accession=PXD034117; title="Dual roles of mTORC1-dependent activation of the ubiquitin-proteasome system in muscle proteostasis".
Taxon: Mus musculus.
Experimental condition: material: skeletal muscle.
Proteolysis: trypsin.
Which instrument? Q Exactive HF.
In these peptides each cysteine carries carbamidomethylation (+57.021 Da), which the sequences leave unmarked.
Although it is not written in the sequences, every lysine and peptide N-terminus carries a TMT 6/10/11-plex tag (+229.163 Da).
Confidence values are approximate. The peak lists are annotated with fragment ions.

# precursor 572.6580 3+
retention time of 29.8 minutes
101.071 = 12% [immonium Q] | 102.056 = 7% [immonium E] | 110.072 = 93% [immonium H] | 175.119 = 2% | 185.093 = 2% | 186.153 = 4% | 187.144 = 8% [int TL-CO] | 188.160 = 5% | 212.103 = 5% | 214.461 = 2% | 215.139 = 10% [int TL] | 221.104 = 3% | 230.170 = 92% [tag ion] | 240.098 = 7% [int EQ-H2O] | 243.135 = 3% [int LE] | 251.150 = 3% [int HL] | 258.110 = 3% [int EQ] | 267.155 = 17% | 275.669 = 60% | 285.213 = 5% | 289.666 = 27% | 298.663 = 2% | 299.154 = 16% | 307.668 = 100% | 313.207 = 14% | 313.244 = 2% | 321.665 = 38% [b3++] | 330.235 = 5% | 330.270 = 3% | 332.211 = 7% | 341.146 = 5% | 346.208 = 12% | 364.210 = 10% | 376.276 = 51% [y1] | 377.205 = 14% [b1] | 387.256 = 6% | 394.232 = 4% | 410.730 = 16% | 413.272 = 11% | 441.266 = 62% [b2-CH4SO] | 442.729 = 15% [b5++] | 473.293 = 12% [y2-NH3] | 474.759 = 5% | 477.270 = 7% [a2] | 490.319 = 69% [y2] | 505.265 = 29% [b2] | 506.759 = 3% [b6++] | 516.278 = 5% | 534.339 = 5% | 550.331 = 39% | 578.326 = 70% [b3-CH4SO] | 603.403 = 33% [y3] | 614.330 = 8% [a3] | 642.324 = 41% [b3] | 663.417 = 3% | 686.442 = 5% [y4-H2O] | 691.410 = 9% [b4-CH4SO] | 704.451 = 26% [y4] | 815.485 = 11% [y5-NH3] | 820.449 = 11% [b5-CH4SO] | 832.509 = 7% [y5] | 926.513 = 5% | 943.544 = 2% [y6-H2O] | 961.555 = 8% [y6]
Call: M[Oxidation]QHLEQTLNK (prob. 99%)
Modifications: oxidation on M1; Calculated mass: 1714.9442 Da; Precursor error: +4.6 ppm; Share of listed intensity explained: 65%; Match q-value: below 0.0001; Observed mass: 1714.952 Da; Order not shown by the fragments: none